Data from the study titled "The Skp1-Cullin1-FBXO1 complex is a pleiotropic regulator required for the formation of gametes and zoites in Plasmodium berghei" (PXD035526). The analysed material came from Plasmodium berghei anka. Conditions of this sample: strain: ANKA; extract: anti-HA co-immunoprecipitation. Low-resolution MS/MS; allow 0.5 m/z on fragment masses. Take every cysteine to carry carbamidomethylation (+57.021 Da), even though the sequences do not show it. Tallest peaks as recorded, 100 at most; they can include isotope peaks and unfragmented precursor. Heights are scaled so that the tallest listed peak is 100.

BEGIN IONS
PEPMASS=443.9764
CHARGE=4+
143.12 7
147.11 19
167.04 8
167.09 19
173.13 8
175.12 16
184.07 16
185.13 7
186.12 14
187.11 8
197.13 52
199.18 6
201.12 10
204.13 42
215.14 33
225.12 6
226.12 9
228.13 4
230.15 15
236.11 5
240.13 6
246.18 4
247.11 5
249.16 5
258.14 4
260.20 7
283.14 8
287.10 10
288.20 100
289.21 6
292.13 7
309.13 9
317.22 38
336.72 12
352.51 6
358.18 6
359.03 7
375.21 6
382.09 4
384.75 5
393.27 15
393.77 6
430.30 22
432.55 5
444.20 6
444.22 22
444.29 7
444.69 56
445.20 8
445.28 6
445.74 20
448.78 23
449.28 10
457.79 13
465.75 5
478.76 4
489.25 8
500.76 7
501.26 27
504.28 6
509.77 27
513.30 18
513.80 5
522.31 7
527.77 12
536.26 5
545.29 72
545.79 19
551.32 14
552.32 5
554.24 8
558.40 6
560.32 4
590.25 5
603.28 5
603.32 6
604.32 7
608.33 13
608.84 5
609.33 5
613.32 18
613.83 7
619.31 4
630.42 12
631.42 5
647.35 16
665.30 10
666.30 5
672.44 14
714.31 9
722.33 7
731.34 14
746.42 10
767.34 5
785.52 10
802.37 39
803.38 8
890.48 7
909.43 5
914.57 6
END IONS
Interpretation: unidentified
Precursor neutral mass: 1771.876 Da